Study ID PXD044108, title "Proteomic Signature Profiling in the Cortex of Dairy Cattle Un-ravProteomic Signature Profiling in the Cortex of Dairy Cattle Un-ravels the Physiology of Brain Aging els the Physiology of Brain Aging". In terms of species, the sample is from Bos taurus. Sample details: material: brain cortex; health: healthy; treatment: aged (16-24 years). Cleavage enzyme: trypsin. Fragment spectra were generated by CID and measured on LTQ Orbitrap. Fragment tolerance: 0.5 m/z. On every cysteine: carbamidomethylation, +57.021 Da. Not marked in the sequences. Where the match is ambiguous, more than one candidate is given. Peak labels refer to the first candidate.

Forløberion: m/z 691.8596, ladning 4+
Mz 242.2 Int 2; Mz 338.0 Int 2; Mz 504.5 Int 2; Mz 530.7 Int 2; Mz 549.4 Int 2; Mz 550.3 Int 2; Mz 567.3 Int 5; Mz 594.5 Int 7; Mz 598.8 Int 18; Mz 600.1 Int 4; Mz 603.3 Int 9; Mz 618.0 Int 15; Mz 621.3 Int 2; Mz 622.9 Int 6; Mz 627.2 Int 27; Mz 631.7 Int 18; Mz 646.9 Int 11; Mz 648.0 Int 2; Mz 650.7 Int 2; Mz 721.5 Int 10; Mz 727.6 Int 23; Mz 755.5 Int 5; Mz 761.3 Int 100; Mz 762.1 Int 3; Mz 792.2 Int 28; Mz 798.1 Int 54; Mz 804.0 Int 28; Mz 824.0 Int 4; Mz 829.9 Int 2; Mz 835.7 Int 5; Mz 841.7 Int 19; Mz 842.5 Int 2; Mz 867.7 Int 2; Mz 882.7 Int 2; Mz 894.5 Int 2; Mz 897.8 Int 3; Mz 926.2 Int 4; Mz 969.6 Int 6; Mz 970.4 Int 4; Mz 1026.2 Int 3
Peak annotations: y15 2+ = 824.0; y16 2+ = 897.8; y16 3+ = 598.8; y17 2+ = 926.2; y17 3+ = 618.0; y18 2+ = 969.6; y18 3+ = 646.9; y19 2+ = 1026.2; y20 3+ = 727.6; y21 3+ = 761.3; y22 3+ = 804.0; y23 3+ = 841.7; y5-NH3 = 603.3; y20-H2O 3+ = 721.5; b5-H2O = 567.3; y22-H2O 3+ or y22-NH3 3+ = 798.1
Possible identities:
* ELLQTELSGFLDAQKDADAVDKVMK | probable, 90%
Modifications: none; Theoretical neutral mass: 2763.4001 Da; Explained intensity: 70%; Bonds covered: 9 of 24; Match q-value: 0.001; From protein: Protein S100-A1 (S100A1, P02639); Position in protein: 36-60; Organism: Bos taurus; Stretches of unproven order: E1-L2, L11-K25